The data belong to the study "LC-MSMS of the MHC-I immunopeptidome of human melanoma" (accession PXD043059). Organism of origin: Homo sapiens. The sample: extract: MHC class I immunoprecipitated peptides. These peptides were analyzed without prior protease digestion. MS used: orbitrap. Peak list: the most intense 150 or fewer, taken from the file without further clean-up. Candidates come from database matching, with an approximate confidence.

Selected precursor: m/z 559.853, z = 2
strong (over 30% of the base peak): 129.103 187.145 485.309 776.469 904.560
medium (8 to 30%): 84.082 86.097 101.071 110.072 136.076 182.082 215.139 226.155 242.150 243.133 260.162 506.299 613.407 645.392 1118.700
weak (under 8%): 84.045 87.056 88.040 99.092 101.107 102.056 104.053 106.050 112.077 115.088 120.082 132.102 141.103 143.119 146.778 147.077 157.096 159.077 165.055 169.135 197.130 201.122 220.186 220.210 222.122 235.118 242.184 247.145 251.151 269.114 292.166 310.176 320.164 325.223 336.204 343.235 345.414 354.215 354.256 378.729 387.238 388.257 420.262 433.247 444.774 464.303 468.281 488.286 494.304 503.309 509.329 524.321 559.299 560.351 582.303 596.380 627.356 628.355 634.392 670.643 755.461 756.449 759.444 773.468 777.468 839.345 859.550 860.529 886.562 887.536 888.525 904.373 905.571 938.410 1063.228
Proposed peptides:
#1 TIKYKPKQL (99%)
Formula: C53H91N13O13
Share of listed intensity explained: 68%
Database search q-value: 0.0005
Protein: Sorting nexin-14 (SNX14, Q9Y5W7)
Location: 81-89
Species: Homo sapiens
Stretches of unproven order: none
Labelled peaks: 84.045 imm. Q-NH3, 84.082 imm. K-NH3, 86.097 imm. L/I, 101.071 imm. Q, 101.107 imm. K, 132.102 y1+, 136.076 imm. Y, 187.145 a2+, 197.130 b2-H2O+, 215.139 b2+, 226.155 internal KP, 242.150 y2-H2O+, 243.133 y2-NH3+, 260.162 y2+, 292.166 internal KY, 325.223 b3-H2O+, 343.235 b3+, 354.215 internal PKQ, 388.257 y3+, 420.262 internal KYK, 468.281 y4-NH3+, 485.309 y4+, 488.286 b4-H2O+, 494.304 b8++, 506.299 b4+, 509.329 y8++, 596.380 y5-NH3+, 613.407 y5+, 634.392 b5+, 759.444 y6-NH3+, 776.469 y6+, 777.468 y6+ iso1, 859.550 b7+, 887.536 y7-NH3+, 904.560 y7+, 905.571 y7+ iso1, 1118.700 p+